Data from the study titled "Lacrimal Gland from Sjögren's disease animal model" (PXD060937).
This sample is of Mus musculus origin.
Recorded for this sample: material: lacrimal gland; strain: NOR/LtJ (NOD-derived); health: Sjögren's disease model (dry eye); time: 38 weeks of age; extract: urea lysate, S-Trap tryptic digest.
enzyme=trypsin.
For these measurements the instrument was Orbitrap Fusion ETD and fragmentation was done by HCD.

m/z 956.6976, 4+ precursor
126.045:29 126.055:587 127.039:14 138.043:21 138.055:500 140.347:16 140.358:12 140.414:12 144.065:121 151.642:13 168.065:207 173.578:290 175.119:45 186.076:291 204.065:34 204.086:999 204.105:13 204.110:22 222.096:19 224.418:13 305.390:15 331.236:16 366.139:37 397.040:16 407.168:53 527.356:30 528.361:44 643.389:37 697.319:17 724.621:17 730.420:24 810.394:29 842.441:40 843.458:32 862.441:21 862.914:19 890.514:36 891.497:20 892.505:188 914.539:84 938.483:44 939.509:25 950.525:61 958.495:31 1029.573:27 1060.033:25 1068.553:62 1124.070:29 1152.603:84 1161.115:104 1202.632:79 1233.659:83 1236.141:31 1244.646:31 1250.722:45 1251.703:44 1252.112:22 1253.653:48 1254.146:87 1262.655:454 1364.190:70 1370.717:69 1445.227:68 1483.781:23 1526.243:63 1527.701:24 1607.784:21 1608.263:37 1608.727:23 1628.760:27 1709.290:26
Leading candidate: LFQPN[+1501.5553]HTIHGFDLASINIQR as its M+1 isotope (fairly high)
Modifications: an N-glycan of composition HexNAc5Hex3 on N5 | Formula: C163H256N36O69 | Monoisotopic mass: 3821.7630 Da | Intensity explained: 56% | Protein match: Lactoperoxidase (Lpo, Q5SW46) | Protein's organism: Mus musculus | Order not shown by the fragments: L1-I8, G10-F11, L13-A14, I16-Q19
Assignments:
mz,ion
204.086,HexNAc oxonium
138.055,HexNAc fragment oxonium
1262.655,Y1²⁺
186.076,HexNAc-H2O oxonium
168.065,HexNAc-2H2O oxonium
144.065,HexNAc fragment oxonium
1161.115,Y0²⁺
914.539,y(8)
1233.659,y(11)
1364.190,Y2²⁺
1370.717,y(12)
1445.227,Y3²⁺
1526.243,Y4²⁺
175.119,y(1)
366.139,HexHexNAc oxonium
643.389,y(5)
958.495,y(17)-NH3²⁺
1029.573,y(9)
730.420,y(6)